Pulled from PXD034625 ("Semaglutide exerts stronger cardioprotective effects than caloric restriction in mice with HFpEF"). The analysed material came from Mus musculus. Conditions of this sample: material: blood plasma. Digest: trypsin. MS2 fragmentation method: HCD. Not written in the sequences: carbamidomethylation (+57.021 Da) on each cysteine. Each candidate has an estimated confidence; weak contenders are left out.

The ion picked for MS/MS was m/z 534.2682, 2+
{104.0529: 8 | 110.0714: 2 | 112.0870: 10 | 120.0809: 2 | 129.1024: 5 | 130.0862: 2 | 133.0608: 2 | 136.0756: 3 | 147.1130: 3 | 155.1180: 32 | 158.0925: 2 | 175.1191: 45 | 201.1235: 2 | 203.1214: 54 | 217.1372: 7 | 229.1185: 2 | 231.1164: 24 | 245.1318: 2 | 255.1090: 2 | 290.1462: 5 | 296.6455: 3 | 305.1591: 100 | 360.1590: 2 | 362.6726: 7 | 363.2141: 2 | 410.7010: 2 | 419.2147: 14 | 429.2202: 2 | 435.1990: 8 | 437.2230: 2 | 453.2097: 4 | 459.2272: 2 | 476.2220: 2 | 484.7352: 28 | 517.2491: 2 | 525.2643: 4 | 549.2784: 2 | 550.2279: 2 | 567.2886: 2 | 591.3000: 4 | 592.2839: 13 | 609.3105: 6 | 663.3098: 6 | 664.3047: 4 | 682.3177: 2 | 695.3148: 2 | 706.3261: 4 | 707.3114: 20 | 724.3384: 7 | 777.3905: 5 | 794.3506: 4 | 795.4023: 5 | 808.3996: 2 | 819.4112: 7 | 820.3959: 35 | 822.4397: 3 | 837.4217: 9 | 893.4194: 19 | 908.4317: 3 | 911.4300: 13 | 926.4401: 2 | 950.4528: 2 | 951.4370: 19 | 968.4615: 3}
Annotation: 104.0529 M immonium; 112.0870 R-NH3 immonium; 136.0756 Y immonium; 158.0925 y1-NH3; 175.1191 y1; 201.1235 internal LD-CO; 203.1214 a2; 217.1372 internal ML-CO; 229.1185 internal LD; 231.1164 b2; 245.1318 internal ML; 290.1462 y2; 296.6455 y4-NH3²⁺; 305.1591 y4²⁺; 360.1590 internal MLD; 362.6726 y5²⁺; 410.7010 y6-NH3²⁺; 419.2147 y6²⁺; 429.2202 y3-NH3; 435.1990 internal DYR; 459.2272 b4; 476.2220 y7-NH3²⁺; 484.7352 y7²⁺; 525.2643 precursor-H2O²⁺; 550.2279 internal DYRD; 591.3000 y4-H2O; 592.2839 y4-NH3; 609.3105 y4; 706.3261 y5-H2O; 707.3114 y5-NH3; 724.3384 y5; 819.4112 y6-H2O; 820.3959 y6-NH3; 837.4217 y6; 893.4194 b7; 950.4528 y7-H2O; 951.4370 y7-NH3; 968.4615 y7
Top candidate: VMLDYRDR, firm, 99%
Monoisotopic mass: 1066.5230 Da; Precursor error: -1.0 ppm; Explained intensity: 81%; Backbone bonds with an ion: 6 of 7; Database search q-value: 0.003; Organism: Mus musculus; Measured neutral mass: 1066.522 Da; Order not shown by the fragments: Y5-R6